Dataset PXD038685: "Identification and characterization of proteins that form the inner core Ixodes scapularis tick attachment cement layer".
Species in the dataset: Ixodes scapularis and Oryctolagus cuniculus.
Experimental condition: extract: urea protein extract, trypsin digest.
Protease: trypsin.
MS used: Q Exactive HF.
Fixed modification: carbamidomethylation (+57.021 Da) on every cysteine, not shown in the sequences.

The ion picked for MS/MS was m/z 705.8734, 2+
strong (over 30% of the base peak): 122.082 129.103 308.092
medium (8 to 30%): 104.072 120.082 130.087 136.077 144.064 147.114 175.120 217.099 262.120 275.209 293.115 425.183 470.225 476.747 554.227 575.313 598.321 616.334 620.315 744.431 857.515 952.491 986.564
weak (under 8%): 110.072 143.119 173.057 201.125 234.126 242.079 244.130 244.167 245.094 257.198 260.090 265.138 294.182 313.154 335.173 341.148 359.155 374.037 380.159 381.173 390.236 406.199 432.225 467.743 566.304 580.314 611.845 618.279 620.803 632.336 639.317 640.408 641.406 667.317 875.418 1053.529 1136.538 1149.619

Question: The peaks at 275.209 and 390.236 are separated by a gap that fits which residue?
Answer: Gap: 115.027 | Match: aspartate (D) | Residue mass: 115.027

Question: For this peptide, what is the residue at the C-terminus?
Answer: Lysine (K)

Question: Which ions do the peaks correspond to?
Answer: y1 +K at 147.114, y2 +K at 275.209, y3 +D at 390.236, y5 +PE at 616.334, y6 +K at 744.431, y7 +I at 857.515, y8 +E at 986.564, y9 +Y at 1149.619, y9++ at 575.313, y10++ +N at 632.336, b2 +FN at 262.120, b3 +Y at 425.183, b4 +E at 554.227, b5 +I at 667.317, b9 at 1136.538, y1-H2O at 129.103, y1-NH3 at 130.087, y2-H2O at 257.198, y5-H2O at 598.321, y9-H2O++ at 566.304, b2-NH3 at 245.094, a2 at 234.126, a5 at 639.317, YEI internal at 406.199, KPED internal at 470.225, immonium F at 120.082, immonium Y at 136.077

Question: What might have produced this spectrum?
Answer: FNYEIKPEDKK, probability 0.99

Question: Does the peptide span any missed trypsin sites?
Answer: Yes, 1: after K10.

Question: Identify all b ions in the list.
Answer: b2, b3, b4, b5 and b9.

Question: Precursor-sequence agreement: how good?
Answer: Calc. m/z 705.8668, error +9.3 ppm.